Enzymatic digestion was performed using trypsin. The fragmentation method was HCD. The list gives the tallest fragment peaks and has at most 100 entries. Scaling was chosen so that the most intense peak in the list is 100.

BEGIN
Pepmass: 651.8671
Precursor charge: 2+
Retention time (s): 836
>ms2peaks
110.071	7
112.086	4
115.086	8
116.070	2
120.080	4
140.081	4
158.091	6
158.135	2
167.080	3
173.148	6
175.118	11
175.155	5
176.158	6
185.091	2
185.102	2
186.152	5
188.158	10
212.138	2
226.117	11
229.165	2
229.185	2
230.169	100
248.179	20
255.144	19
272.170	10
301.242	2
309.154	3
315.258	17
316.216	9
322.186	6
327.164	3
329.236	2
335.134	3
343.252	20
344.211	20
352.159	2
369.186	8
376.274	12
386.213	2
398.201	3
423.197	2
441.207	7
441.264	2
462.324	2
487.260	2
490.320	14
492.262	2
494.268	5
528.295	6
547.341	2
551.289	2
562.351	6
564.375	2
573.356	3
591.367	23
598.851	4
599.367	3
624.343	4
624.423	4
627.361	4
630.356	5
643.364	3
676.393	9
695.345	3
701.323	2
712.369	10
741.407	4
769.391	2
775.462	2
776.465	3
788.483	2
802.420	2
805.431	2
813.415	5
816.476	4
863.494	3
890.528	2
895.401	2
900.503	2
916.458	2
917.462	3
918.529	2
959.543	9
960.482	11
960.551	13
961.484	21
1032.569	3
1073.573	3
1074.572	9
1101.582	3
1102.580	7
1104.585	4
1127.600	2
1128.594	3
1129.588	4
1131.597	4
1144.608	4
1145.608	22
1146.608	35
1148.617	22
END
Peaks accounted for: immonium R-NH3 at 112.09, immonium F at 120.08, y1-NH3 at 158.09, y1 at 175.12, intact tag at 230.17, y2-NH3 at 255.14, y2 at 272.17, internal TPQ-H2O at 309.15, a1 at 315.26, internal TPQ at 327.16, b1 at 343.25, y3-NH3 at 369.19, y3 at 386.21, internal PQTN at 441.21, a2 at 462.32, y4 at 487.26, b2 at 490.32, b3-H2O at 573.36, b3 at 591.37, y6-NH3 at 695.35, y6 at 712.37, a5 at 788.48, y7 at 813.42, b5 at 816.48, b6-NH3 at 900.50, y8 at 960.48
Interpretation: [TMT6plex]-IFTPQTNPR
Estimated confidence: almost certain, 99%
Modifications: a TMT 6/10/11-plex tag on the N-terminus
Chemical formula: C56[13C]4H96N15[15N]O16
Explained intensity: 41%
Cleavages seen: 7 of 8
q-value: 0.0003
Residues whose order the peaks leave open: P4-Q5
Another precursor seems to contribute: [TMT6plex]-NPSVNWK[TMT6plex] [z=2] - y1 at 376.27, b2 at 441.26, b3 at 528.30, y2 at 562.35, b4 at 627.36, y3 at 676.39, b5 at 741.41, y4 at 775.46, y6 at 959.54